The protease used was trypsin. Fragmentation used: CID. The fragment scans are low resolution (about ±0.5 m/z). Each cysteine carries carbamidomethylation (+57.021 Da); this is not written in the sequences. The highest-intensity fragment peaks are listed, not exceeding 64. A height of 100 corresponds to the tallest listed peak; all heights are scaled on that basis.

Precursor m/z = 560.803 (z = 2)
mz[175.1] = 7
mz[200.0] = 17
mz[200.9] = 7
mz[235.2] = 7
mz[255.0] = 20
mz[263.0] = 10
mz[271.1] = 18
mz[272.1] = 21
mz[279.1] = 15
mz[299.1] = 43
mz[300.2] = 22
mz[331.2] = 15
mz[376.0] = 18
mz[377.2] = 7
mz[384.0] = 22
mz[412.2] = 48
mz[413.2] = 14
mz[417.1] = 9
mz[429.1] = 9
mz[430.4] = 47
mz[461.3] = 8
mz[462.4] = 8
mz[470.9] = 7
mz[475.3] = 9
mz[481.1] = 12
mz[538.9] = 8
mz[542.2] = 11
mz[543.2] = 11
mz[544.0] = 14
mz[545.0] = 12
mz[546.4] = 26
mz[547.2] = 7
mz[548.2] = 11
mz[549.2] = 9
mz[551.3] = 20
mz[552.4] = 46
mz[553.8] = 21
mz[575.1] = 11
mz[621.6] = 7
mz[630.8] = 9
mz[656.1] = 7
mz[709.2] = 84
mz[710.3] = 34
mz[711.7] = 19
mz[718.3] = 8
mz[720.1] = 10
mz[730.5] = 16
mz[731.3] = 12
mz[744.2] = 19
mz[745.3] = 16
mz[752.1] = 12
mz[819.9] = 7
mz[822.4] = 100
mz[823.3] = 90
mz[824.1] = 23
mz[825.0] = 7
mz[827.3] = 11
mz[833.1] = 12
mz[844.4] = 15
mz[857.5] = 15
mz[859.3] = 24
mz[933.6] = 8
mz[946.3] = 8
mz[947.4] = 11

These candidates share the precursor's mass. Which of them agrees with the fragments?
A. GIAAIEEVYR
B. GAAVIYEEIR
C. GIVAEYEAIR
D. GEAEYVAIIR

B: GAAVIYEEIR. Count of matched b and y ions: 3 for A, 12 for B, 4 for C and 4 for D.

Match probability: 99%
Peak annotations: y1+ = 175.1, b3+ = 200.0, a4+ or y2-NH3+ = 271.1, b4+ = 299.1, b5+ = 412.2, b5+ isotope = 413.2, y3+ = 417.1, y7++ = 461.3, b6+ = 575.1, y5+ = 709.2, y5+ isotope = 710.3, y6+ = 822.4, b9+ = 946.3